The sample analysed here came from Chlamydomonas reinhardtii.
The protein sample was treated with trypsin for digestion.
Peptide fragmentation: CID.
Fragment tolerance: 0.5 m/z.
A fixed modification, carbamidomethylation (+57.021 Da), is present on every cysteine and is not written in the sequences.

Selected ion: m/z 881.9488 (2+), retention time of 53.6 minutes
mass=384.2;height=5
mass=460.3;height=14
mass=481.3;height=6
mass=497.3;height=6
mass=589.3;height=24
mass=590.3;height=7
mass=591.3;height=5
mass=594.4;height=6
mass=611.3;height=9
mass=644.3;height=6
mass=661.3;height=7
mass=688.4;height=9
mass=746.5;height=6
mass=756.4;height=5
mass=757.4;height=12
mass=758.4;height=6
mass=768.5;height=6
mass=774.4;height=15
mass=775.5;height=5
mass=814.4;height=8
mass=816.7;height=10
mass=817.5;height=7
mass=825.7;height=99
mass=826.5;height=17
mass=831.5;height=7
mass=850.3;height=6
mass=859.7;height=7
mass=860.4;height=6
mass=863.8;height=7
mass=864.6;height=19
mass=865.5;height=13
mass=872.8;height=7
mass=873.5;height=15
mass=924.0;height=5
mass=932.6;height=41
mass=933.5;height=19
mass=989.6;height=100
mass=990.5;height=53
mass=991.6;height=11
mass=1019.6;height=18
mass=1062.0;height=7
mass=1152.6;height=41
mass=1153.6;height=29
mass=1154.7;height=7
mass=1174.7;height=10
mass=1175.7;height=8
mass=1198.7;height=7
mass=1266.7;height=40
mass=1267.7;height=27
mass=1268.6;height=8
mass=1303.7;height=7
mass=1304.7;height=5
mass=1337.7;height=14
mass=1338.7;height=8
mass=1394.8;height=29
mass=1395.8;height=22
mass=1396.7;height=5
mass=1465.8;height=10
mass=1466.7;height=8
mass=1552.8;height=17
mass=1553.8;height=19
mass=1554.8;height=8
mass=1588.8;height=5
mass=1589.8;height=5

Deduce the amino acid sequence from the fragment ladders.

The 2+ precursor at m/z 881.9488 corresponds to a neutral mass of 1761.883 Da.

Take water plus a proton (19.018) as the start and read the y series from the C-terminus:
y ion 460.3: +441.3 = a stretch of undetermined residues
y ion 589.3: +129.0 = E
y ion 688.4: +99.1 = V
y ion 932.6: +244.2 = a mass that would fit D + E, or F + P, or L/I + M, or M(+15.99) + P
y ion 989.6: +57.0 = G
y ion 1152.6: +163.0 = Y
y ion 1266.7: +114.1 = N
y ion 1337.7: +71.0 = A
y ion 1394.8: +57.1 = G
y ion 1465.8: +71.0 = A
y ion 1552.8: +87.0 = S
Remaining mass between the last y ion and MH+: 210.1 = a mass that would fit L/I + P

Reading from the N-terminal end, the b series starts at a proton (1.007):
b ion 497.3: +496.3 = a stretch of undetermined residues
b ion 611.3: +114.0 = N
b ion 774.4: +163.1 = Y
b ion 831.5: +57.1 = G
b ion 1174.7: +343.2 = a stretch of undetermined residues
b ion 1303.7: +129.0 = E
b ion 1588.8: +285.1 = a mass that would fit E + R, or V + W
From: last b ion; to: whole peptide (MH+ - H2O); difference: 156.1 = R

Partial sequence: [210.1]SAGANYG[244.2]VE[285.1]R.

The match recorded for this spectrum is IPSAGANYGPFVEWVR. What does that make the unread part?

IP weighs 210.137, for the gap of 210.1.
PF weighs 244.121, for the gap of 244.2.
WV weighs 285.148, for the gap of 285.1.
Peptide mass: 1761.884 Da (calculated).

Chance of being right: 99%
Interpreted peaks: 460.3 = y3; 589.3 = y4; 688.4 = y5; 932.6 = y7; 989.6 = y8; 1152.6 = y9; 1266.7 = y10; 1337.7 = y11; 1394.8 = y12; 1465.8 = y13; 1552.8 = y14; 825.7 = y15(2+); 497.3 = b6; 611.3 = b7; 774.4 = b8; 831.5 = b9; 1174.7 = b12; 1303.7 = b13; 1588.8 = b15; 816.7 = y15-H2O(2+); 594.4 = b7-NH3; 756.4 = b8-H2O; 757.4 = b8-NH3; 814.4 = b9-NH3; 746.5 = a8; 590.3 = y4+i; 758.4 = b8-NH3+i; 775.5 = b8+i; 933.5 = y7+i; 990.5 = y8+i; 1153.6 = y9+i; 1175.7 = b12+i; 1267.7 = y10+i; 1304.7 = b13+i; 1338.7 = y11+i; 1395.8 = y12+i; 1466.7 = y13+i; 1553.8 = y14+i; 1589.8 = b15+i